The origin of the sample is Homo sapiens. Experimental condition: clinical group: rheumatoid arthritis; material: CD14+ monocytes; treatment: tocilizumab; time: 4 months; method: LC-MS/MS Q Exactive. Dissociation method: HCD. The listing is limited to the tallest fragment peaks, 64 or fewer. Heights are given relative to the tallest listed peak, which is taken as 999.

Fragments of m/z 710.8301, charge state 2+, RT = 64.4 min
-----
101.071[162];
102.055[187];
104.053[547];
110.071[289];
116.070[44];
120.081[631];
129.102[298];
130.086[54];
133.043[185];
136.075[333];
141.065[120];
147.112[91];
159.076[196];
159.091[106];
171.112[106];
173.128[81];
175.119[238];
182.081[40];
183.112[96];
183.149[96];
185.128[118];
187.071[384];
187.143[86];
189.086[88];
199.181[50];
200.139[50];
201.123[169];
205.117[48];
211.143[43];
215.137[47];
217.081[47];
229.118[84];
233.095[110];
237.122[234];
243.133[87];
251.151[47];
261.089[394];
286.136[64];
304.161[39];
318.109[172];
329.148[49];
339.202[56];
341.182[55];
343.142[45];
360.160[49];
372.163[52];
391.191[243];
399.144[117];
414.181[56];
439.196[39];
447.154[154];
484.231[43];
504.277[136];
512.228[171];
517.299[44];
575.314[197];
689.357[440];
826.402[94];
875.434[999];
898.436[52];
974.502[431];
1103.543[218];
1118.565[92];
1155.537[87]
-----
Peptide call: GEMEVWNAISER
Assignment confidence: confident, 99%
PTMs: none
Elemental formula: C60H93N17O21S
Theoretical neutral mass: 1419.6453 Da
Cleavages seen: 10 of 11
Organism: Homo sapiens
Fragment ions: 102.06 immonium E, 104.05 immonium M, 159.08 a2, 159.09 immonium W, 173.13 internal IS-CO, 175.12 y1, 183.11 internal IS-H2O, 185.13 internal AI, 187.07 b2, 189.09 internal SE-CO, 201.12 internal IS, 217.08 internal SE, 229.12 internal EV, 233.10 internal EM-CO, 261.09 internal EM, 304.16 y2, 318.11 b3, 360.16 internal MEV, 372.16 internal WNA, 391.19 y3, 447.15 b4, 504.28 y4, 575.31 y5, 689.36 y6, 875.43 y7, 974.50 y8, 1103.54 y9